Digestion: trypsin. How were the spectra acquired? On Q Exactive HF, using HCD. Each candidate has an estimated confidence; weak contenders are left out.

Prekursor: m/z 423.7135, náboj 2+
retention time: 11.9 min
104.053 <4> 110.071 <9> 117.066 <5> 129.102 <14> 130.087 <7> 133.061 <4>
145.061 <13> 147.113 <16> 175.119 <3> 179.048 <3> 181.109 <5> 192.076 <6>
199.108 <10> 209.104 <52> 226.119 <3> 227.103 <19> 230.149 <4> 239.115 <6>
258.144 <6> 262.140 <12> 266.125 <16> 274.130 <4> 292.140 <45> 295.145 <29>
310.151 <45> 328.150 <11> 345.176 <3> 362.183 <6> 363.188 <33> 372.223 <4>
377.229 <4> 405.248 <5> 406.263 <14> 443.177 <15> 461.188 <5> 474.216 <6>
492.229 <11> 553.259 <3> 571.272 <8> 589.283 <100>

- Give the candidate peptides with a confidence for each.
  1. SGIPETDK (very high)

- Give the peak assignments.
  a2 = 117.066, y1-18 = 129.102, y1-17 = 130.087, b2 = 145.061, y1 = 147.113, int PE-28 = 199.108, int PE = 227.103, a3 = 230.149, b3 = 258.144, y2 = 262.140, y5^2 = 295.145, int PET = 328.150, y3-18 = 345.176, y3 = 363.188, int PETD = 443.177, y4-18 = 474.216, y4 = 492.229, y5-18 = 571.272, y5 = 589.283

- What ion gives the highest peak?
  The peak at m/z 589.283 is y5: the last 5 residues (PETDK), charge 1+.

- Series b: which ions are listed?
  b2 and b3.

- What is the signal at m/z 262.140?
  The peak at m/z 262.140 is the ion y2, which here means the last 2 residues (DK), charge 1+.